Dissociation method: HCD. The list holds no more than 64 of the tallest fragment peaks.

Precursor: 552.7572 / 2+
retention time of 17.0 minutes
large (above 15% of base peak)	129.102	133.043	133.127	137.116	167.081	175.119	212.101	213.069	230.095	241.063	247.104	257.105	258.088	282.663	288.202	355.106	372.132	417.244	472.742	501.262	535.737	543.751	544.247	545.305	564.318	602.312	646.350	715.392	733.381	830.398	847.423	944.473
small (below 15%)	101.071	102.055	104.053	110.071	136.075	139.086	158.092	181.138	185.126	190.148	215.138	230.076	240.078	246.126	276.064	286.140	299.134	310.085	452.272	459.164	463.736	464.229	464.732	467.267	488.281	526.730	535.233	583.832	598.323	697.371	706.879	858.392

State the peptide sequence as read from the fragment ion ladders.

For the precursor at m/z 552.7572 in charge state 2+, the neutral mass is 1103.500 Da.

y series, C-terminal residue first, counted from water plus a proton (19.018):
y1 175.119: +156.101 = R
y2 288.202: +113.083 = L/I
y3 417.244: +129.042 = E
y4 488.281: +71.037 = A
y5 545.305: +57.024 = G
y6 646.350: +101.045 = T
y7 733.381: +87.031 = S
y8 847.423: +114.042 = N
y9 944.473: +97.050 = P
From the last y ion to the intact peptide (MH+): 160.03 = C(+57.02)

The b series is read from the N-terminus and starts from a proton (1.007):
b2 258.088: +257.081 = a gap, perhaps C(+57.02) + P
b3 372.132: +114.044 = N
b4 459.164: +87.032 = S

The peptide assignment is C[Carbamidomethyl]PNSTGAEIR, for which the calculated mass is 1103.503 Da. These steps cannot tell L from I.

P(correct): 99%
Peak identities: 175.119 -> y1, 288.202 -> y2, 417.244 -> y3, 488.281 -> y4, 545.305 -> y5, 646.350 -> y6, 733.381 -> y7, 847.423 -> y8, 944.473 -> y9, 472.742 -> y9++, 258.088 -> b2, 372.132 -> b3, 459.164 -> b4, 158.092 -> y1-NH3, 830.398 -> y8-NH3, 463.736 -> y9-H2O++, 464.229 -> y9-NH3++, 240.078 -> b2-H2O, 355.106 -> b3-NH3, 133.043 -> a1, 230.095 -> a2, 543.751 -> precursor-H2O++, 544.247 -> precursor-NH3++, 212.101 -> internal PN, 299.134 -> internal PNS, 102.055 -> imm(E), 464.732 -> y9-NH3++ isotope